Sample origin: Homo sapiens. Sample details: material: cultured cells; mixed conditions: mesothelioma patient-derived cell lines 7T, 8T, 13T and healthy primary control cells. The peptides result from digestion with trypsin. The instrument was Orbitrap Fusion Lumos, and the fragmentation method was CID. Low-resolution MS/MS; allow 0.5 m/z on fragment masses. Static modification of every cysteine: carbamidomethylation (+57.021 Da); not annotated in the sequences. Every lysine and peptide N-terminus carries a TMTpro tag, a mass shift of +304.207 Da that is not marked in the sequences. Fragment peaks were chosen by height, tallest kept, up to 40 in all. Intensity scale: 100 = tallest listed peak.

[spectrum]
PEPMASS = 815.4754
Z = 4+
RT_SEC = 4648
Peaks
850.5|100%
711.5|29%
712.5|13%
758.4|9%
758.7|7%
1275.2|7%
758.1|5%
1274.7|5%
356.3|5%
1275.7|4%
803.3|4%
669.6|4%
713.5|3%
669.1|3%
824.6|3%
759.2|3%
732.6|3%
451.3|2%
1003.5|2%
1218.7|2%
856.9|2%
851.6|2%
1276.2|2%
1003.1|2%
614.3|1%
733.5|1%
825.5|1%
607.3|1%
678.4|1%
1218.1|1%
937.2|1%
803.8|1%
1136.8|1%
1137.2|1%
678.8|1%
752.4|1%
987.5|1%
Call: KKGEPGPPDADGPLYLPYK
Assignment confidence: 0.99
Mods: only the fixed ones; Calculated mass: 3257.8806 Da; Precursor mass error: -2.5 ppm; Intensity explained: 72%; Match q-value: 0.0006; Taxon: Homo sapiens; Stretches of unproven order: K1-D11, G12-L14, P17-Y18
Labelled peaks:
451.3,y1 +K
711.5,y3 +PY
356.3,y3^2
824.6,y4 +L
1003.5,b11^2
758.4,b14^3 +GPL
1274.7,b16^2 +YL
850.5,b16^3
712.5,y3 13C
825.5,y4 13C